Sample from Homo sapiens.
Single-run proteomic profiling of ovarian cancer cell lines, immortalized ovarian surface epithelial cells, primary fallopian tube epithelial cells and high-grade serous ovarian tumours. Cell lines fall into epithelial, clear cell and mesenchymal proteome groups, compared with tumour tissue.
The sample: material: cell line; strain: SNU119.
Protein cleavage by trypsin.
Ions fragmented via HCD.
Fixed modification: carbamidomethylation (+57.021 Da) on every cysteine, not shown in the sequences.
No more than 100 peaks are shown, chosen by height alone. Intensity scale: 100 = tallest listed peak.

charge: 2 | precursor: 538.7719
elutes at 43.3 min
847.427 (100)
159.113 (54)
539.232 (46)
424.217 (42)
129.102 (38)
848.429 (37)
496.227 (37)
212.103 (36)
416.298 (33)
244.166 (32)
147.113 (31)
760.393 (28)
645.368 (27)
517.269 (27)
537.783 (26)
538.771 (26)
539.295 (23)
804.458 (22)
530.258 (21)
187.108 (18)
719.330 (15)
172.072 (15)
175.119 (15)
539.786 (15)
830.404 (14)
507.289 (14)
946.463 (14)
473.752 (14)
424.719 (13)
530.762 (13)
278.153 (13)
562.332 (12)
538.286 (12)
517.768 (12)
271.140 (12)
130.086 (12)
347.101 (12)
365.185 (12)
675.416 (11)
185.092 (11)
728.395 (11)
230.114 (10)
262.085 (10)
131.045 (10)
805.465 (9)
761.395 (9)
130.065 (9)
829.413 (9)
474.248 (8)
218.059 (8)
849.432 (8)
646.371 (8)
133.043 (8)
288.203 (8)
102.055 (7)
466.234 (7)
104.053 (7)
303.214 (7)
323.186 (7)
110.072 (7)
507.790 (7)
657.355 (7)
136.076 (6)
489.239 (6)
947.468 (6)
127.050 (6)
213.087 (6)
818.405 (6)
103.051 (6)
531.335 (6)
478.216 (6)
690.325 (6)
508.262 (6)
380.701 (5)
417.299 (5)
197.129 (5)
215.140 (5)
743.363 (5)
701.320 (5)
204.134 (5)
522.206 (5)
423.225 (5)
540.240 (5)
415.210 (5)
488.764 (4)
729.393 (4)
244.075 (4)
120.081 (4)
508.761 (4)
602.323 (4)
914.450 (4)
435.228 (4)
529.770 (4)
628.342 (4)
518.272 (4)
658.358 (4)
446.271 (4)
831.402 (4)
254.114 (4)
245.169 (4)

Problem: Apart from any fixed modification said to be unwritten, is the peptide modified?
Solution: Yes. On the peptide: carbamylation on the N-terminus.

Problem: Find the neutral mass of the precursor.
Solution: Neutral mass = 2 × (m/z − 1.00728) = 1075.529 Da.

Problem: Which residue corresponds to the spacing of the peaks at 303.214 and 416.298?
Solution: The distance between the peaks is 113.084, which fits the residue mass of leucine or isoleucine (L/I), 113.084.

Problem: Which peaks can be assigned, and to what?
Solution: y1 +K 147.11, y2 +R 303.21, y3 +I 416.30, y5 +ND 645.37, y5++ 323.19, y6 +D 760.39, y6++ 380.70, y7 +S 847.43, y7++ 424.22, y8++ +V 473.75, b1 +(+43.01)-S 131.05, b2 +V 230.11, y1-H2O 129.10, y1-NH3 130.09, y5-NH3 628.34, y6-NH3 743.36, y7-H2O 829.41, y7-NH3 830.40, y7-H2O++ 415.21, b2-H2O 212.10, a1 103.05, prec-H2O++ 529.77, prec-NH3++ 530.26, prec++ 538.77, y3 M+1 417.30, y7++ M+1 424.72, prec-NH3++ M+1 530.76, y5 M+1 646.37, y6 M+1 761.40, y7-NH3 M+1 831.40, y7 M+1 848.43, y7 M+2 849.43

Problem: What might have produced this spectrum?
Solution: (+43.01)-SVSDNDIRK
Certainty: 99%
Another precursor seems to contribute: NGVELSATRK (2+), giving b2 172.07, b3 271.14, y5 562.33, y6 675.42, y7 804.46